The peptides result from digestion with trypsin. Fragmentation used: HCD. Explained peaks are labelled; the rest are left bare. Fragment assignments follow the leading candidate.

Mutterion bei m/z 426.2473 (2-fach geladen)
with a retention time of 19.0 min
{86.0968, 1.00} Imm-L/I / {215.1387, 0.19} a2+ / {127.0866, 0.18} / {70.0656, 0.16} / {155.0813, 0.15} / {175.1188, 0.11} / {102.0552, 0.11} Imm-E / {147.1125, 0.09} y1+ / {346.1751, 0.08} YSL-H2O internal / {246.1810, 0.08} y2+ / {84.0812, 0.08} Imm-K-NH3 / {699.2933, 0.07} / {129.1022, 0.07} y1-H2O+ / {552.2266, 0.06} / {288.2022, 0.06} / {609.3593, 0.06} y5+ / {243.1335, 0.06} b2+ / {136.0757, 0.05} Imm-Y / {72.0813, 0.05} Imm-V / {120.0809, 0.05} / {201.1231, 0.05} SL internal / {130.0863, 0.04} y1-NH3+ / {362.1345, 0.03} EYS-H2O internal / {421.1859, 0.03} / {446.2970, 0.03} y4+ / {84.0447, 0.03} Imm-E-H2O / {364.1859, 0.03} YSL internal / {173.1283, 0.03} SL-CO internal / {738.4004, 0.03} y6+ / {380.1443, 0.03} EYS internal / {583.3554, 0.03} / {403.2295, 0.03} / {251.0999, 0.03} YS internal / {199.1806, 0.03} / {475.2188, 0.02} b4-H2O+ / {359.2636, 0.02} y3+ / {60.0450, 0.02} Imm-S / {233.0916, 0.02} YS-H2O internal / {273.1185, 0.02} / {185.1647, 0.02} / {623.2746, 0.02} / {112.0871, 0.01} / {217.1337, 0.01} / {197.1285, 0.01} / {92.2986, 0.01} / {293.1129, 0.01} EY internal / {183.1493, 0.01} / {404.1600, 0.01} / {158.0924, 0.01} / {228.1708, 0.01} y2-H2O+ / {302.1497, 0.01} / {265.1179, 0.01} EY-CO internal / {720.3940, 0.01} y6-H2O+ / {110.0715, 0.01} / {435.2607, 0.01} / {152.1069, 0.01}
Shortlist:
  LEYSLVK (prob. 0.99)
Calculated mass: 850.4800 Da
Probably co-isolated: GPFMMDR (2+, m/z 427.19): b2+ 155.0813, y1+ 175.1188, b3+ 302.1497, y3+ 421.1859, y4+ 552.2266, y5+ 699.2933